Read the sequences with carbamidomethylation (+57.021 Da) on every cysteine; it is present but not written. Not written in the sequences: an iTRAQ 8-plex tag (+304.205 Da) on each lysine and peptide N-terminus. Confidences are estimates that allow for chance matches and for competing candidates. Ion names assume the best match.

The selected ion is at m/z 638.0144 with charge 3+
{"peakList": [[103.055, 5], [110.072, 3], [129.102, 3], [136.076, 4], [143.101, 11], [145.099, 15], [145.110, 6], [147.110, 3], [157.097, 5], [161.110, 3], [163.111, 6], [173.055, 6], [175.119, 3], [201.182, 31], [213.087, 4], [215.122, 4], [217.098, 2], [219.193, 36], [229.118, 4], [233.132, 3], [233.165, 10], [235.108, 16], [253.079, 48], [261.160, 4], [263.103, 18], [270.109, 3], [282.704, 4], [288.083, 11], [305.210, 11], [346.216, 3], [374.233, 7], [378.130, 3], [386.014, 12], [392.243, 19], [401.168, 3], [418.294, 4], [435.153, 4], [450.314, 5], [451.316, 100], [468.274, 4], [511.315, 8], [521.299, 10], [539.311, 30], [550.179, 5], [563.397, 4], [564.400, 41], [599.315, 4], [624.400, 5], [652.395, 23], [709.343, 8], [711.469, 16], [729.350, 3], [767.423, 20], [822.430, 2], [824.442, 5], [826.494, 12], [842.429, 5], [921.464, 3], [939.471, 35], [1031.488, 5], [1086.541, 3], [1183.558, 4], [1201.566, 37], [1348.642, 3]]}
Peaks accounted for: {"173.055": "int(DG)", "229.118": "int(ID)", "233.165": "int(FI-CO)", "235.108": "int(DF-CO)", "261.160": "int(FI)", "263.103": "int(DF)", "282.704": "y2++", "288.083": "int(DGD)", "305.210": "whole tag", "378.130": "int(DFD)", "392.243": "b1+", "401.168": "int(IDGD)", "435.153": "int(DGDF)", "451.316": "y1+", "511.315": "a2+", "521.299": "b2-H2O+", "539.311": "b2+", "564.400": "y2+", "624.400": "a3+", "652.395": "b3+", "711.469": "y3+", "767.423": "b4+", "824.442": "b5+", "826.494": "y4+", "921.464": "b6-H2O+", "939.471": "b6+", "1086.541": "b7+", "1183.558": "b8-H2O+", "1201.566": "b8+", "1348.642": "b9+"}
Candidate: SFIDGDFDFLK, 99%
Chemical formula: C76[13C]14H134N18[15N]2O25; Theoretical neutral mass: 1911.0239 Da; Intensity explained: 63%; Bond coverage: 10 of 10; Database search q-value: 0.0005; Precursor neutral mass: 1911.021 Da; Order not shown by the fragments: none

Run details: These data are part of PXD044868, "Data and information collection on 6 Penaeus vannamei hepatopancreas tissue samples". Sample from Penaeus vannamei. Experimental condition: material: hepatopancreas; treatment: white spot syndrome virus infection; time: 12 h post infection. Proteins were digested with trypsin. Run on Q Exactive HF.